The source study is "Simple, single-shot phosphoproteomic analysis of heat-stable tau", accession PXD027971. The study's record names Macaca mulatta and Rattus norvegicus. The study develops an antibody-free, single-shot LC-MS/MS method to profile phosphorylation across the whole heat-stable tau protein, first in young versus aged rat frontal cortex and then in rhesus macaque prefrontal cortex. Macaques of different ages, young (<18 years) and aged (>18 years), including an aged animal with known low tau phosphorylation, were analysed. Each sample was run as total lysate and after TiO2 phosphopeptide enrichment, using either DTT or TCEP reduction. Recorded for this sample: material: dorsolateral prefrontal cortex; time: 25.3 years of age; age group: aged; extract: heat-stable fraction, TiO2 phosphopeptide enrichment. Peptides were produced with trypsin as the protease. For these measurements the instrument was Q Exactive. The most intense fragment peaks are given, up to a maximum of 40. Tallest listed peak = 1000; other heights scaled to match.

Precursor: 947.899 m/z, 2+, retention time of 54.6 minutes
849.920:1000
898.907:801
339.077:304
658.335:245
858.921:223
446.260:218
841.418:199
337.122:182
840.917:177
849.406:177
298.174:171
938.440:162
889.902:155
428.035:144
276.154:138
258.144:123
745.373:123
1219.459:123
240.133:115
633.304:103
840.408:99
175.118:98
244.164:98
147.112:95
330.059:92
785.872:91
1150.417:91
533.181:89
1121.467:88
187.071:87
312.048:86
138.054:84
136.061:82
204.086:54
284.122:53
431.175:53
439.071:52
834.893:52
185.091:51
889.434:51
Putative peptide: S(+79.97)SRRSSS(+79.97)ELSPDAVEK
Confidence: doubtful, 15%
Close rivals: S(+79.97)SRRS(+79.97)SSELSPDAVEK (doubtful, 10%); S(+79.97)SRRSS(+79.97)SELSPDAVEK (doubtful, 10%); SS(+79.97)RRSSS(+79.97)ELSPDAVEK (doubtful, 10%)
Too few site-determining ions to place the modification firmly.
Assigned peaks, taking the likeliest candidate:
| m/z | ion |
|---|---|
| 147.112 | y1 |
| 276.154 | y2 |
| 446.260 | y4 |
| 658.335 | y6 |
| 745.373 | y7 |
| 1150.417 | b9 |
| 258.144 | y2-H2O |
| 841.418 | y8-NH3 |
| 1219.459 | b10-H2O |
| 898.907 | prec-H3PO4²⁺ |
| 284.122 | internal PDA |
| 298.174 | internal LSP |